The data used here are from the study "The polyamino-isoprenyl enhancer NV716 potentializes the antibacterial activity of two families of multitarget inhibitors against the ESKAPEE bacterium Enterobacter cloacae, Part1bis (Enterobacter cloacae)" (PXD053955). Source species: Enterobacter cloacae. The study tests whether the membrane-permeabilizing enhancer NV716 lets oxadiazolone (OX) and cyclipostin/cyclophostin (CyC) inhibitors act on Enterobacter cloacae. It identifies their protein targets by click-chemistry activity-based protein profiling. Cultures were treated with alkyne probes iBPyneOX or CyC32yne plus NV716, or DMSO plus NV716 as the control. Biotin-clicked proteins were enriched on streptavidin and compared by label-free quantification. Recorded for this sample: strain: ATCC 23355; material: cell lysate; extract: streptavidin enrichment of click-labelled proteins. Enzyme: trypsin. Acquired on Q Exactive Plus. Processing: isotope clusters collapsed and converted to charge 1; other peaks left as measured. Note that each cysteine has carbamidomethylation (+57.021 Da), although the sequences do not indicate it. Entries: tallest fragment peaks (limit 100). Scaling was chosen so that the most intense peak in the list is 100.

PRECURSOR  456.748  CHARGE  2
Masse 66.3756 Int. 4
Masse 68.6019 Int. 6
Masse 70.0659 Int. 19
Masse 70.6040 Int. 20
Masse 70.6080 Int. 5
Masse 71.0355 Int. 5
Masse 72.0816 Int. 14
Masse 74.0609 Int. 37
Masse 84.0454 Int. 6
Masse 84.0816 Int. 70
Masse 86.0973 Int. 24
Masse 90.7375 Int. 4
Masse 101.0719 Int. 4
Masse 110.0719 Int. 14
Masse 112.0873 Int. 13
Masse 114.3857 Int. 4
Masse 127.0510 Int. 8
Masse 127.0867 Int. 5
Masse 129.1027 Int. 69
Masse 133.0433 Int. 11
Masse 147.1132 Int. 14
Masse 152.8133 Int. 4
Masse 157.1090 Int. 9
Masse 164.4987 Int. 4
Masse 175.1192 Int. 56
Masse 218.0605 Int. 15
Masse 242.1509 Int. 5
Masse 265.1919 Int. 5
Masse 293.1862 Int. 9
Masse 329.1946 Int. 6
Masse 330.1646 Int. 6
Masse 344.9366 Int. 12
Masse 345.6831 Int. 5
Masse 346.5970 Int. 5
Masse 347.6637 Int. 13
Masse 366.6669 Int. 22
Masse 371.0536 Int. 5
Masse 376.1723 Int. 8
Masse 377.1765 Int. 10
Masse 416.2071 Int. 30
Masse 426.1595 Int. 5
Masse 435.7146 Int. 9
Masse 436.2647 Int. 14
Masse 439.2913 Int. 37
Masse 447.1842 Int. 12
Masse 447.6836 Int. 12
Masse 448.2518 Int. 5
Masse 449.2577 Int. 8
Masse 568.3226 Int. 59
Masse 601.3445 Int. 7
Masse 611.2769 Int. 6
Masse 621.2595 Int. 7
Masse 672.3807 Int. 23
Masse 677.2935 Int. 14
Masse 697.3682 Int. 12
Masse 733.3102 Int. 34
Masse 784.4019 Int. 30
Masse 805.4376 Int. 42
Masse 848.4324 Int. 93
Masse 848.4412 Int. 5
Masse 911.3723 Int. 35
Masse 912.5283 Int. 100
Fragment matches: 70.0659 imm. P; 84.0454 imm. E-H2O; 84.0816 imm. K-NH3; 112.0873 imm. R-NH3; 157.1090 y1-H2O; 175.1192 y1; 329.1946 y3; 568.3226 y6; 697.3682 y7; 784.4019 y8
Best candidate: KSEPAAPGR [confident]
Modifications: none; Monoisotopic mass: 911.4825 Da; Bonds covered: 5 of 8; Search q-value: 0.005; From protein: DNA polymerase III subunit gamma/tau (dnaX, A0A7H8UJX5); Organism: Enterobacter cloacae; Neutral mass: 911.481 Da; Stretches of unproven order: P4-A6, P7-G8